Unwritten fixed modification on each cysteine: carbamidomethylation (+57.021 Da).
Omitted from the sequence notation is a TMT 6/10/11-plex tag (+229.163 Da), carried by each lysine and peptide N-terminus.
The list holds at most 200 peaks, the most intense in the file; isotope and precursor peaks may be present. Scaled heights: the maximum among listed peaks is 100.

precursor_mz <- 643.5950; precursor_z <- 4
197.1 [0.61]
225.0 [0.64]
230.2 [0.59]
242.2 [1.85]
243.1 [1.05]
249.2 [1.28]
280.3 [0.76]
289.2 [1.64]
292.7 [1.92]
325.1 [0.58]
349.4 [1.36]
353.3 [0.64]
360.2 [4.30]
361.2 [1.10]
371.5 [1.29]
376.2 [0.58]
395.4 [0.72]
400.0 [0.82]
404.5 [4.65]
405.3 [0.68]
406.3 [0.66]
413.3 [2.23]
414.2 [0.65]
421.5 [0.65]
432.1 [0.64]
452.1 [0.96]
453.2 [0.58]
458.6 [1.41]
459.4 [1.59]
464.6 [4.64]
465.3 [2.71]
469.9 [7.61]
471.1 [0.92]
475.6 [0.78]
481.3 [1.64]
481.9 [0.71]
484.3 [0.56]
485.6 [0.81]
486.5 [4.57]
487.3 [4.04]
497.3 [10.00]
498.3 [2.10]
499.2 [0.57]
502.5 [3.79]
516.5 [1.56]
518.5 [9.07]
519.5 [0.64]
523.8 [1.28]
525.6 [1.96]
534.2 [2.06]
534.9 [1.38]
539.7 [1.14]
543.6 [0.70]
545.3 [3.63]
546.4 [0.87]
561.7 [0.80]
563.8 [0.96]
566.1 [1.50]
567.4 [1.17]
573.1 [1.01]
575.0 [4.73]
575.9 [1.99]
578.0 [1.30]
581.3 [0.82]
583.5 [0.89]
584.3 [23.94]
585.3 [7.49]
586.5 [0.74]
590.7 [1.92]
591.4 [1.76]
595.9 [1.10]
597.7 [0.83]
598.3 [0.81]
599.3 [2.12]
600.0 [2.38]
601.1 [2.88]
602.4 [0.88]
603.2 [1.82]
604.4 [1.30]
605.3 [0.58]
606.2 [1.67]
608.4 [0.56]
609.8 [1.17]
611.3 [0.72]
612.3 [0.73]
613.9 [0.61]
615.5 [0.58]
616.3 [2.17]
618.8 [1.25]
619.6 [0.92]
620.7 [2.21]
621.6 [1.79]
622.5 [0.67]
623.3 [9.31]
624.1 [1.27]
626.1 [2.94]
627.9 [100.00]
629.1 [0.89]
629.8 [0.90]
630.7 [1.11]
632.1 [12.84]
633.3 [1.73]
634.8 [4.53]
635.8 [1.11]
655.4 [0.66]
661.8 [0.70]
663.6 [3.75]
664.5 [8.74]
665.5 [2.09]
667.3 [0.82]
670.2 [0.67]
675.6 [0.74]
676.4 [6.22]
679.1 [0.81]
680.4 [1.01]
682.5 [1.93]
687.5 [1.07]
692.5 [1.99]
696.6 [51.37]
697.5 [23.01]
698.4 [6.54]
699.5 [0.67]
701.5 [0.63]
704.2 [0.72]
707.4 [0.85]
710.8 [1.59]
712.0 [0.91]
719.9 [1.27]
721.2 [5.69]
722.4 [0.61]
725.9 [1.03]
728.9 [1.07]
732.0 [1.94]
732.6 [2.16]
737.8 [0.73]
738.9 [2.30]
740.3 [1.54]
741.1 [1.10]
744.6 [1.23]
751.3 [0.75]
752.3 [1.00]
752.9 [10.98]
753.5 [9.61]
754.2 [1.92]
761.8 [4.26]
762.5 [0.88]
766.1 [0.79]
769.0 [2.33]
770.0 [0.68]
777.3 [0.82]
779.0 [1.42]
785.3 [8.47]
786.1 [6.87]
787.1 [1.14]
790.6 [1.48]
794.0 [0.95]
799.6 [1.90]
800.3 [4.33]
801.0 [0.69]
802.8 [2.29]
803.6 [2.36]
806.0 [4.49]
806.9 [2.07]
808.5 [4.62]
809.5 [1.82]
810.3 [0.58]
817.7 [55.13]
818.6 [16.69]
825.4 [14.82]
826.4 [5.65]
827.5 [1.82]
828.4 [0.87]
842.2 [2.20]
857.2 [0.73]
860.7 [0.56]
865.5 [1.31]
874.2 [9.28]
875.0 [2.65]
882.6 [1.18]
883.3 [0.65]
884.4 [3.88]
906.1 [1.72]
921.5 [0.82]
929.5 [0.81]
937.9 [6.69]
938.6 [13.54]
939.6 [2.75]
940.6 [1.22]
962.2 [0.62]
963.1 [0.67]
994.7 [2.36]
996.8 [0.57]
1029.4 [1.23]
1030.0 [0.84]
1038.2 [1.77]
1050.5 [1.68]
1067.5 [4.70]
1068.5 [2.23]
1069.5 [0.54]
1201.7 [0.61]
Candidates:
#1 KM[+15.9949]EGDLNEIEIQLSHANR (prob. 99%)
PTMs: oxidation on M2 | Chemical formula: C103[13C]8H185N29[15N]2O36S | Monoisotopic mass: 2570.3528 Da | Precursor error: -0.8 ppm | Share of listed intensity explained: 35% | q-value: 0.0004 | Protein's organism: Mus musculus | Order not shown by the fragments: K1-D5, L6-N7, A16-R18
Explained peaks:
y3+	360.2
y3+ isotope	361.2
y7++	413.3
y4+	497.3
y4+ isotope	498.3
b5++	518.5
y5+	584.3
y5+ isotope	585.3
b7++	632.1
b8++	696.6
b9++	752.9
y13++	769.0
b10++	817.7
y7+	825.4
b11++	874.2
b12++	937.9
y8+	938.6
y8+ isotope	939.6
b13++	994.7
y9+	1067.5
y9+ isotope	1068.5

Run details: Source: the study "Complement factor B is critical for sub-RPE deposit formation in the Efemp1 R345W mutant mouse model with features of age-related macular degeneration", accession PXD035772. organism=Mus musculus. Whole eyes minus lens; reduction, alkylation, ethanol-chloroform precipitation, trypsin digestion, TMT11 labelling, pooled, high-pH reversed-phase fractionation into 12 fractions, SPS-MS3 on Orbitrap Fusion Lumos. Digestion of the proteins employed trypsin. Acquisition details: instrument Orbitrap Fusion Lumos, fragmentation CID. The fragment scans are low resolution (about ±0.5 m/z).